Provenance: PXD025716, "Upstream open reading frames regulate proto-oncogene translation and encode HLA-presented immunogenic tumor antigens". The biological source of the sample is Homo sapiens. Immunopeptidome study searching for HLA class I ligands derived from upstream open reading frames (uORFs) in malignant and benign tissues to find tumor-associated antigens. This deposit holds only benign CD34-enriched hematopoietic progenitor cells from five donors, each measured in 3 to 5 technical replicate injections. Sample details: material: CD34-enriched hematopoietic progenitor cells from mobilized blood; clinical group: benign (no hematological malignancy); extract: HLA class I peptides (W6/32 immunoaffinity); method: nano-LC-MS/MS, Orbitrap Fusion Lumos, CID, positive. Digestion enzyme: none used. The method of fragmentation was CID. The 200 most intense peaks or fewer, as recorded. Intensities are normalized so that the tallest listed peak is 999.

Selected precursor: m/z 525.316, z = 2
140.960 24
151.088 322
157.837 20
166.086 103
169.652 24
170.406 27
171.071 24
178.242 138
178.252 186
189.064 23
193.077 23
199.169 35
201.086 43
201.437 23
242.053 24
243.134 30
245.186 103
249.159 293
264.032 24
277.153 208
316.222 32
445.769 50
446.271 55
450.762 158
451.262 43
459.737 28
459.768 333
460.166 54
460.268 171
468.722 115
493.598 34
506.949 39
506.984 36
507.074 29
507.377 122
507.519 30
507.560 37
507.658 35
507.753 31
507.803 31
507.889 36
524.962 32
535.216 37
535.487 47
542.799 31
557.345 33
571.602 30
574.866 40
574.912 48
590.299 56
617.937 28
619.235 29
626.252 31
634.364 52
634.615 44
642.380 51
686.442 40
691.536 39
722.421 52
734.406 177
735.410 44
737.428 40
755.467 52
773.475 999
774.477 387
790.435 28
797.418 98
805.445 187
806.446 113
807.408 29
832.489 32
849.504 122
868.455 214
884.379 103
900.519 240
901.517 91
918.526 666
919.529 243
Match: LYSKIEALL
Estimated probability: 99%
Monoisotopic mass: 1048.6168 Da; Explained intensity: 60%; Bonds covered: 5 of 8; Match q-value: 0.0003; Protein's organism: Homo sapiens; Observed mass: 1048.617 Da
Assigned peaks: {"201.09": "internal EA", "243.13": "internal IE", "245.19": "y2", "249.16": "a2", "277.15": "b2", "316.22": "y3", "450.76": "b8-H2O(2+)", "451.26": "b8-H2O(2+) M+1", "459.77": "b8(2+)", "460.27": "b8(2+) M+1", "686.44": "y6", "734.41": "b6", "735.41": "b6 M+1", "755.47": "y7-H2O", "773.48": "y7", "774.48": "y7 M+1", "805.45": "b7", "806.45": "b7 M+1", "900.52": "b8-H2O", "901.52": "b8-H2O M+1", "918.53": "b8", "919.53": "b8 M+1"}